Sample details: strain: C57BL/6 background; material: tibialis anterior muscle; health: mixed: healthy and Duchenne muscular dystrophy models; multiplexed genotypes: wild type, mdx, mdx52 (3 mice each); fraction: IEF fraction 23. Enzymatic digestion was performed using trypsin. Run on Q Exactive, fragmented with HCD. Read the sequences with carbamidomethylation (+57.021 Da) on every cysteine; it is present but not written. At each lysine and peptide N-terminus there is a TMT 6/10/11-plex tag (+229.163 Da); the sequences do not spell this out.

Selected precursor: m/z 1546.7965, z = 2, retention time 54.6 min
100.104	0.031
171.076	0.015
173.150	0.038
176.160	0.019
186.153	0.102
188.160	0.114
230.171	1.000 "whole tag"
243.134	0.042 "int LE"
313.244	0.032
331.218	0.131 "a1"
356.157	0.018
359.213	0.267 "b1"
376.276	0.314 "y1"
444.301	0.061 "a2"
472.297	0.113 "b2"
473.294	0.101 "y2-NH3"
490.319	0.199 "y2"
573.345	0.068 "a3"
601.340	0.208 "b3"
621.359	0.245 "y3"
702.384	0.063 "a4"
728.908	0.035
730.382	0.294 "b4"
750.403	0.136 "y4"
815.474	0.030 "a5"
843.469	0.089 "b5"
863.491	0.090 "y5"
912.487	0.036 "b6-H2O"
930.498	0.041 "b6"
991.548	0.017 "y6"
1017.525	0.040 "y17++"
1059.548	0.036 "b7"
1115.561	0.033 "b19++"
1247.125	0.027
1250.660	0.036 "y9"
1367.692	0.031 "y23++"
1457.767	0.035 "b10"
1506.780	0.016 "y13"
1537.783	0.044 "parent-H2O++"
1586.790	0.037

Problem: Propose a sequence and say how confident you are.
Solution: ELEEISERLEEAGGATSAQIEMNK
Match confidence: very strong

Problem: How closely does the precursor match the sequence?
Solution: The computed m/z is 1546.7947; the error is therefore +1.1 ppm.

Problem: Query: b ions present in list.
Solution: b1, b2, b3, b4, b5, b6, b7, b10 and b19.